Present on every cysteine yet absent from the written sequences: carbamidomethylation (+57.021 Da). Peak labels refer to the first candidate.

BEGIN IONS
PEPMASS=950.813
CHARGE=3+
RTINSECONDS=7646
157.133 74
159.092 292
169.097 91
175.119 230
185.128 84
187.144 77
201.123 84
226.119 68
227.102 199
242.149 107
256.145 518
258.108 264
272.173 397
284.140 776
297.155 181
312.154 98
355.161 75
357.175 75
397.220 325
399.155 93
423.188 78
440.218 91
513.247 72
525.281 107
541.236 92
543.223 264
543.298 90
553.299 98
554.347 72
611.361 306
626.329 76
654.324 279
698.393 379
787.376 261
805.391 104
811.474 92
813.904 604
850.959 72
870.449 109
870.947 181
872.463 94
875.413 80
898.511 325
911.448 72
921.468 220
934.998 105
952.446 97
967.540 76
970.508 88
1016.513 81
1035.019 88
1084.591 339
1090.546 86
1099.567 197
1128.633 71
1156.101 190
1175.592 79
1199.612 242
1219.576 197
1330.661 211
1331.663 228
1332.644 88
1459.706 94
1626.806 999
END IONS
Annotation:
y(15) 1626.806
internal-PW 284.140
y(15) 2+ 813.904
internal-PW-CO 256.145
y(2) 272.173
y(7) 698.393
y(10) 1084.591
y(9) 898.511
internal-PWL 397.220
y(6) 611.361
imm W 159.092
b(6) 654.324
b(3) 258.108
internal-PAQMD 543.223
y(11) 1199.612
y(1) 175.119
y(12) isotope 1331.663
y(12) 1330.661
internal-EP 227.102
y(16) 2+ isotope 870.947
internal-PAQ 297.155
y(16) 2+ 870.449
internal-LQ 242.149
internal-PWLQ 525.281
y(15)-NH3 2+ 805.391
b(5) 541.236
y(8) 811.474
internal-PA 169.097
y(18) 2+ 970.508
y(19) 2+ 1035.019
y(20)-NH3 2+ 1090.546
internal-VT 201.123
a(6) 626.329
b(4) 355.161
internal-QEV 357.175
a(5) 513.247
y(5) 554.347
Rank 1: AGEPWLQEVTLPAQMDWSLSGPGKPR (confidence 99%)
Modified residues: none
Formula: C128H196N34O38S
Monoisotopic mass: 2849.4170 Da
Share of listed intensity explained: 75%
Backbone bonds with an ion: 18 of 25
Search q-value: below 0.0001
Species: Ruegeria pomeroyi

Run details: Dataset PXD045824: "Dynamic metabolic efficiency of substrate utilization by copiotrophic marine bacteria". The study covers Alteromonas macleodii and Ruegeria pomeroyi DSS-3. Conditions of this sample: strain: DSS-3; material: cells; medium: acetate. Enzyme: trypsin. The peptides were measured on Orbitrap Fusion.